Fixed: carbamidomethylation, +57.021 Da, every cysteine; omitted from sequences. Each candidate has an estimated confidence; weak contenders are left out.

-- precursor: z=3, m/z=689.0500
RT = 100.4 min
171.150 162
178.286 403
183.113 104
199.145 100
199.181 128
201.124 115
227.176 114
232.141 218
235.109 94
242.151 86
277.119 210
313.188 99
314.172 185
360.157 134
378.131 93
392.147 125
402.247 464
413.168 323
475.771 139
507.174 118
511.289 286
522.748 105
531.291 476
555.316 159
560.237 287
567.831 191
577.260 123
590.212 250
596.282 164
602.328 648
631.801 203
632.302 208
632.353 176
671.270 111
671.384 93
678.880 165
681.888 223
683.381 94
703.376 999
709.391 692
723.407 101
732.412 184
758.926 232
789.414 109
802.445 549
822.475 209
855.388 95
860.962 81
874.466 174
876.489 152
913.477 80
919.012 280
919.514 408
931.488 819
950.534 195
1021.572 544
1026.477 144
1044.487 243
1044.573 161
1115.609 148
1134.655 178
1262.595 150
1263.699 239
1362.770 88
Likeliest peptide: VVDPQGIIQAIEVTAEGIGR
How sure: confident, 99%
Theoretical neutral mass: 2064.1215 Da
Explained intensity: 56%
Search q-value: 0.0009
Taxon: Escherichia coli
Observed mass: 2064.128 Da
Specificity: one end was not made by the enzyme
Residues whose order the peaks leave open: P4-I7, G17-I18, G19-R20
Identified fragments: 232.141 y2, 402.247 y4, 531.291 y5, 602.328 y6, 703.376 y7, 802.445 y8, 931.488 y9, 1044.573 y10, 1115.609 y11, 678.880 y13(2+), 876.489 y17(2+), 199.145 b2, 314.172 b3, 709.391 b7, 822.475 b8, 950.534 b9, 1021.572 b10, 1134.655 b11, 1263.699 b12, 1362.770 b13, 913.477 y9-18, 171.150 a2, 683.381 parent-17(3+), 183.113 int(VT-18), 199.181 int(II-28), 201.124 int(VT), 227.176 int(II), 242.151 int(IQ), 313.188 int(IQA)

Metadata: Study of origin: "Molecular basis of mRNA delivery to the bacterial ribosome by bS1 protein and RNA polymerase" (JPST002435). The sample was prepared from Escherichia coli. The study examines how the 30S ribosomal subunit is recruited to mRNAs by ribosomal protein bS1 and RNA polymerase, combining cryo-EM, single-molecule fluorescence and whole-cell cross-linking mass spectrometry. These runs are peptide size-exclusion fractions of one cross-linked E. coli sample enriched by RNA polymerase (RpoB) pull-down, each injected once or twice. Sample details: fraction: peptide SEC fraction 8. Proteolysis: trypsin. Mass spectrometer Orbitrap Fusion Lumos, fragmentation HCD.